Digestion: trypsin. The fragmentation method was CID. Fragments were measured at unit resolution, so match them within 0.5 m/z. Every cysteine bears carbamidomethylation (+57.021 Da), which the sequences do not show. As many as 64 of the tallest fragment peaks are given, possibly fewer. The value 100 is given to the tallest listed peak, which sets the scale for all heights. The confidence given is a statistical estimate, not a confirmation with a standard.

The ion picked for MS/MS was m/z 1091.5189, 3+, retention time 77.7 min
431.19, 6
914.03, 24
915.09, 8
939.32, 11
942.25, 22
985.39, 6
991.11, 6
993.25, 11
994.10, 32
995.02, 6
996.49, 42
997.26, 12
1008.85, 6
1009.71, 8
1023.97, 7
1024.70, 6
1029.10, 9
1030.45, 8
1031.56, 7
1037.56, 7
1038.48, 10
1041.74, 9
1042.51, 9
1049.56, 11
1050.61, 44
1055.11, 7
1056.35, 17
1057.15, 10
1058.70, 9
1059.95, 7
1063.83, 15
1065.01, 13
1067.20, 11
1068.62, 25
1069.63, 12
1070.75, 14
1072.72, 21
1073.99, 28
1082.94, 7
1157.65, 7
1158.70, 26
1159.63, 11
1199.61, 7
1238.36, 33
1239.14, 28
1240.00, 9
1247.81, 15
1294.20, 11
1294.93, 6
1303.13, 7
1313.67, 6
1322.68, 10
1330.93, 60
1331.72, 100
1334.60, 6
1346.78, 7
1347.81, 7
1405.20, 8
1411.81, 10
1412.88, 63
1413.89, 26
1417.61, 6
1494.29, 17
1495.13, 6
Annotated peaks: 1412.88 y25^2, 1330.93 y24^2, 1050.61 y19^2, 996.49 y26^3, 1238.36 y22^2, 994.10 y18^2, 1158.70 y21^2, 1068.62 y10, 914.03 y17^2, 942.25 y25^3, 1494.29 y26^2, 1069.63 y10 M+1, 939.32 b8-H2O, 1041.74 y19-H2O^2, 1303.13 y23^2, 1199.61 y11, 1347.81 y12 M+1, 1037.56 b18^2, 1346.78 y12, 1417.61 y13, 431.19 b4-H2O
Putative peptide: EGVYYGQCSEICGTNHAFMPIVVEAVTLK
P(correct): 90%
Modifications: only the fixed ones
Chemical formula: C144H222N36O45S3
Monoisotopic mass: 3271.5352 Da
Precursor error: -0.1 ppm
Bonds covered: 13 of 28
Neutral mass: 3271.535 Da